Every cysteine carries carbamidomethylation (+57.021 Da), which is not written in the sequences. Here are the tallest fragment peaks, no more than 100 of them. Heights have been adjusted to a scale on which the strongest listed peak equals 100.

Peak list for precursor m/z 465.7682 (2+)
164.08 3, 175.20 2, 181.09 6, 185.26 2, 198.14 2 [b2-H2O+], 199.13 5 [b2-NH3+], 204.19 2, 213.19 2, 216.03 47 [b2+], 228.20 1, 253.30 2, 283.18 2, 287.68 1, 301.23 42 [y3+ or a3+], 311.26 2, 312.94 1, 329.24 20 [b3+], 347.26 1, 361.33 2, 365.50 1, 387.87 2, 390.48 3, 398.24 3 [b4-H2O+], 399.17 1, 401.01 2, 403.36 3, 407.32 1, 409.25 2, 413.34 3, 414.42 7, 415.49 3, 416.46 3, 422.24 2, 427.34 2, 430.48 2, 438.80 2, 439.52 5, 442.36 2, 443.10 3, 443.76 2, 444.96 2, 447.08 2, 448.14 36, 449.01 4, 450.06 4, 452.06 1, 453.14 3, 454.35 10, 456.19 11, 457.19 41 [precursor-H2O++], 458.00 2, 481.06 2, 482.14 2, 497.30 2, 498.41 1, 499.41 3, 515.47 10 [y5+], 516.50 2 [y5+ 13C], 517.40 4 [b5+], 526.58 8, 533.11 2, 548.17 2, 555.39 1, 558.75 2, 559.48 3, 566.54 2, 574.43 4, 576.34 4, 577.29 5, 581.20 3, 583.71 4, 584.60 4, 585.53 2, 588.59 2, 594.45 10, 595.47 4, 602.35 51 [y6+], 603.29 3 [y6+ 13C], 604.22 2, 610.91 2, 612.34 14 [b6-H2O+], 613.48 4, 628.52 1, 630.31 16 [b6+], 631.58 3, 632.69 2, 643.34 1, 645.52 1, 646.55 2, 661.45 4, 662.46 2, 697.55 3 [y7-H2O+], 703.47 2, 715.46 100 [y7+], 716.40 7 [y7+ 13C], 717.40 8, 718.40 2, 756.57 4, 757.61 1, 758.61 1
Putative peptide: SQLSTLPGK
Match probability: 99%
Runners-up: none found
Modified residues: none
Error: +3.9 ppm
Cleavages seen: 5 of 8
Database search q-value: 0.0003

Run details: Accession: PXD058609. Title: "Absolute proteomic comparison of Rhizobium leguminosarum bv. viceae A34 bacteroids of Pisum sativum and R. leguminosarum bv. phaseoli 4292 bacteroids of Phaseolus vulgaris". The sample: material: root nodule bacteroids. Digest: trypsin. Instrument used: LTQ Orbitrap. Fragmentation used: CID. Fragment masses are of low resolution, good to about 0.5 m/z.